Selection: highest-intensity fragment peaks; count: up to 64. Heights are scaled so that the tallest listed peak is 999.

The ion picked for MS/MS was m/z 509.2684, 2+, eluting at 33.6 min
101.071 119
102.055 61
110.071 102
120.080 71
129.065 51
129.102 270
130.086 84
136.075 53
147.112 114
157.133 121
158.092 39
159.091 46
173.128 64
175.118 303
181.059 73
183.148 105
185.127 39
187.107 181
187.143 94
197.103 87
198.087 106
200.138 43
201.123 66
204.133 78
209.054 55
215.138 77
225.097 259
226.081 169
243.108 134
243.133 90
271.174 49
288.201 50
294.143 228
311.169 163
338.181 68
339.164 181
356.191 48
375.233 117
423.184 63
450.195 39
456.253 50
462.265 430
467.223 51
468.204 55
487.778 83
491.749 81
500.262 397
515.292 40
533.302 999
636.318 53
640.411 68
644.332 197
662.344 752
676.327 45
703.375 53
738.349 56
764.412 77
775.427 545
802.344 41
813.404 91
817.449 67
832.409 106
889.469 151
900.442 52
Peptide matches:
#1 QNLEASSIR 99%
Elemental formula: C41H72N14O16
Monoisotopic mass: 1016.5251 Da
Error: -2.8 ppm
Intensity explained: 63%
Source protein: Outer membrane protein assembly factor BamA (bamA, Q9KPW0)
Position in protein: 112-120
Species: Vibrio cholerae
Peak annotations:
101.071	a1
102.055	E immonium
158.092	y1-NH3
173.128	internal SI-CO
175.118	y1
201.123	internal SI
215.138	internal LE-CO
225.097	b2-H2O
226.081	b2-NH3
243.108	b2
243.133	internal LE
271.174	y2-NH3
288.201	y2
338.181	b3-H2O
339.164	b3-NH3
356.191	b3
375.233	y3
462.265	y4
467.223	b4-H2O
468.204	b4-NH3
500.262	p-H2O(2+)
515.292	y5-H2O
533.302	y5
644.332	y6-H2O
662.344	y6
775.427	y7
889.469	y8

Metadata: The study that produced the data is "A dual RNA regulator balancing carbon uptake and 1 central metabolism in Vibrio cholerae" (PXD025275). In terms of species, the sample is from Vibrio cholerae O1 biovar El Tor str. N16961. Sample details: material: cell lysate immunoprecipitate; genotype: wild type with SPA-tagged vcdP over-expression plasmid; treatment: anti-FLAG pull-down; medium: LB; time: mid-log phase. The proteins underwent trypsin digestion. The instrument in this experiment was Q Exactive Plus; ions were fragmented by HCD.